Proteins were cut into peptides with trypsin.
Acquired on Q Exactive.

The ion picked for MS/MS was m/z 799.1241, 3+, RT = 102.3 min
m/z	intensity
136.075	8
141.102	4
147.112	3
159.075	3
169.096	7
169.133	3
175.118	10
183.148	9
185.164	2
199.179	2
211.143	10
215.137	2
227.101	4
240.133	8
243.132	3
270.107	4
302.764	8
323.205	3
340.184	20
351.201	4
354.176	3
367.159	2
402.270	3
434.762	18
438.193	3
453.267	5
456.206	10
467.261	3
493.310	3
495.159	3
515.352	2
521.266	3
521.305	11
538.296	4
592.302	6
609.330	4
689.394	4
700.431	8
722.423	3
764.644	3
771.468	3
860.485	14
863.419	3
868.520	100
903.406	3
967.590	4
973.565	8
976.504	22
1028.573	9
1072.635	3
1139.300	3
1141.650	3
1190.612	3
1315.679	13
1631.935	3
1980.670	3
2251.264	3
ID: ASEPAPGPVGLPLELVPAANLAALK
Confidence: 0.99
Close rivals: -
Formula: C110H183N27O32 | Bonds covered: 12 of 24 | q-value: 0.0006 | Precursor neutral mass: 2394.350 Da
Peak assignments:
136.075	8	?
141.102	4	int(PA-CO)
147.112	3	y_1
159.075	3	b_2
169.096	7	int(PA)
169.133	3	?
175.118	10	?
183.148	9	int(LP-CO)
185.164	2	?
199.179	2	?
211.143	10	int(LP)
215.137	2	int(LE-CO)
227.101	4	int(EP)
240.133	8	int(PAA)
243.132	3	int(LE)
270.107	4	b_3-H2O
302.764	8	?
323.205	3	?
340.184	20	int(PLE)
351.201	4	int(PGPV)
354.176	3	int(PAAN)
367.159	2	b_4-H2O
402.270	3	y_4
434.762	18	y_9++
438.193	3	b_5-H2O
453.267	5	int(LPLE)
456.206	10	b_5
467.261	3	int(PAANL)
493.310	3	?
495.159	3	?
515.352	2	y_5
521.266	3	?
521.305	11	int(PGPVGL)
538.296	4	int(PAANLA)
592.302	6	?
609.330	4	?
689.394	4	?
700.431	8	y_7
722.423	3	?
764.644	3	?
771.468	3	y_8
860.485	14	?
863.419	3	b_10
868.520	100	y_9
903.406	3	?
967.590	4	y_10
973.565	8	?
976.504	22	b_11
1028.573	9	?
1072.635	3	?
1139.300	3	?
1141.650	3	?
1190.612	3	?
1315.679	13	b_14
1631.935	3	?
1980.670	3	?
2251.264	3	?